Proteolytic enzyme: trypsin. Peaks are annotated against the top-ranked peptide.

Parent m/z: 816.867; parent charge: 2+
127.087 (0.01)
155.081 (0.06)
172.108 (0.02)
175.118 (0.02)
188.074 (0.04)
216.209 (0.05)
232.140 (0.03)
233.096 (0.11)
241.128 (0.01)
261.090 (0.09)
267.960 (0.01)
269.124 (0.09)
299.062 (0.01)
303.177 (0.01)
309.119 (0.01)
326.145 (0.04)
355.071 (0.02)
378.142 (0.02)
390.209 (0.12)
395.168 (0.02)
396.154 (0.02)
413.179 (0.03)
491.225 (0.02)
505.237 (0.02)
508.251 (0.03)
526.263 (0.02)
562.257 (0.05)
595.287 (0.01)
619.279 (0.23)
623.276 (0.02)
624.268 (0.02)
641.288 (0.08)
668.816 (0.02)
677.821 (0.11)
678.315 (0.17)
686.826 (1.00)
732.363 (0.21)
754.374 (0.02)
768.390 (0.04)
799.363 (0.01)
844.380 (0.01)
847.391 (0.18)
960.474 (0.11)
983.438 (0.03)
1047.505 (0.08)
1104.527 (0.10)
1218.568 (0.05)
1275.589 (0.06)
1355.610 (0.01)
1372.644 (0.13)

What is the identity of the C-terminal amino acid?
R, that is, arginine.

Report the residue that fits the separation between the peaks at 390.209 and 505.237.
Peak-to-peak difference 115.028; matches aspartate (D), residue mass 115.027.

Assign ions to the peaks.
175.118  y1
232.140  y2
303.177  y3
390.209  y4
505.237  y5
562.257  y6
619.279  y7
732.363  y8
847.391  y9
960.474  y10
1047.505  y11
1104.527  y12
1218.568  y13
1275.589  y14
1372.644  y15
686.826  y15²⁺
261.090  b2
1355.610  y15-NH3
677.821  y15-H2O²⁺
678.315  y15-NH3²⁺
233.096  a2
127.087  internal PG-CO
155.081  internal PG
269.124  internal PGN
326.145  internal PGNG
413.179  internal PGNGS
526.263  internal PGNGSL

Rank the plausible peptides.
MEPGNGSLDLGGDSAGR [high]

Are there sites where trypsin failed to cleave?
No, none.

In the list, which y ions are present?
y1, y2, y3, y4, y5, y6, y7, y8, y9, y10, y11, y12, y13, y14 and y15.

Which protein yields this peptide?
Heterogeneous nuclear ribonucleoprotein U (HNRNPU, Q00839), residues 53 to 69.

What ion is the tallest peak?
m/z 686.826, ion y15²⁺, the last 15 residues (PGNGSLDLGGDSAGR), charge 2+.